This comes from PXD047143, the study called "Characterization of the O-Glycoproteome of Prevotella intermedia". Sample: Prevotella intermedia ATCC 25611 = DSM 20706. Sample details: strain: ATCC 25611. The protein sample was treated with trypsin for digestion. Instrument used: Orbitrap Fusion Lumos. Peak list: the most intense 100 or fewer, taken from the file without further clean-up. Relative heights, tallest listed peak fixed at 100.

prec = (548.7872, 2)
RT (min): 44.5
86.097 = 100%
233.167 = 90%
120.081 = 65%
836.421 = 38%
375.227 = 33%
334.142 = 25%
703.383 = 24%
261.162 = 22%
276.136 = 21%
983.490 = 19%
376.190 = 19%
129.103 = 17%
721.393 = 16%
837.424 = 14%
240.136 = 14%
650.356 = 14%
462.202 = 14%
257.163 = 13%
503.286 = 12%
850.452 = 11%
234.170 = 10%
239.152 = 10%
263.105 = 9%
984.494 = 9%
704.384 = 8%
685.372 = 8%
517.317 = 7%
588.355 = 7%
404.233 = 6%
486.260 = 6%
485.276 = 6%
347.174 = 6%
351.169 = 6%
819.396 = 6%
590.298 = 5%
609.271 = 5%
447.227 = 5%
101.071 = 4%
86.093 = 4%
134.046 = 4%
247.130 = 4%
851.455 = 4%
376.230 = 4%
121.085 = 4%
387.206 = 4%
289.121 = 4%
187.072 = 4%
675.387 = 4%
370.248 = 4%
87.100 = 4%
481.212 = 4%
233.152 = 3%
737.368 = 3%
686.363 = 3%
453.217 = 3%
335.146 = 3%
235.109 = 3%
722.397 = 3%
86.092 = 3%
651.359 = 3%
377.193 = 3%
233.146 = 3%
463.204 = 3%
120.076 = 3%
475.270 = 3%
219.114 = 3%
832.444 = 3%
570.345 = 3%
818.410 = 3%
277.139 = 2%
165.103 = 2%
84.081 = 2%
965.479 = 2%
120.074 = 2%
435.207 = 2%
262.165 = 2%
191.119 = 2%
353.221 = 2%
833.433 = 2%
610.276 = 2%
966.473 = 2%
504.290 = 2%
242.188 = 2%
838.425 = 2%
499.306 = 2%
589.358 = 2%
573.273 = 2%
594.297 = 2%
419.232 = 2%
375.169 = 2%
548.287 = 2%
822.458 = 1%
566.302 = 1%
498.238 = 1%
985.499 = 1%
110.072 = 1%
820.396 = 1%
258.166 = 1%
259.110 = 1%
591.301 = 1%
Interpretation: IFDAFQKLD
Estimated probability: 0.99
Molecular formula: C52H77N11O15; Calculated monoisotopic mass: 1095.5601 Da; Cleavages seen: 8 of 8; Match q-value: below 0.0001; Precursor neutral mass: 1095.560 Da; Order not fixed by the main ion series: none
Fragment annotation: 134.046: y1 +D, 247.130: y2 +L, 375.227: y3 +K, 503.286: y4 +Q, 650.356: y5 +F, 721.393: y6 +A, 836.421: y7 +D, 983.490: y8 +F, 261.162: b2 +IF, 376.190: b3 +D, 447.227: b4 +A, 594.297: b5 +F, 850.452: b7 +QK, 485.276: y4-H2O, 486.260: y4-NH3, 703.383: y6-H2O, 818.410: y7-H2O, 819.396: y7-NH3, 965.479: y8-H2O, 832.444: b7-H2O, 833.433: b7-NH3, 233.167: a2, 419.232: a4, 566.302: a5, 822.458: a7, 187.072: internal DA, 191.119: internal AF-CO, 219.114: internal AF, 235.109: internal FD-CO, 242.188: internal KL, 257.163: internal QK, 263.105: internal FD, 276.136: internal FQ, 334.142: internal FDA, 347.174: internal AFQ, 370.248: internal QKL, 404.233: internal FQK, 462.202: internal DAFQ, 475.270: internal AFQK, 481.212: internal FDAF, 517.317: internal FQKL, 84.081: imm K-NH3, 86.097: imm L/I, 101.071: imm Q, 120.081: imm F, 87.100: imm L/I M+1, 121.085: imm F M+1, 234.170: a2 M+1, 258.166: internal QK M+1, 262.165: b2 M+1, 277.139: internal FQ M+1, 335.146: internal FDA M+1, 376.230: y3 M+1, 377.193: b3 M+1, 463.204: internal DAFQ M+1, 504.290: y4 M+1, 651.359: y5 M+1, 704.384: y6-H2O M+1, 722.397: y6 M+1, 820.396: y7-NH3 M+1, 837.424: y7 M+1, 838.425: y7 M+2, 851.455: b7 M+1, 984.494: y8 M+1, 985.499: y8 M+2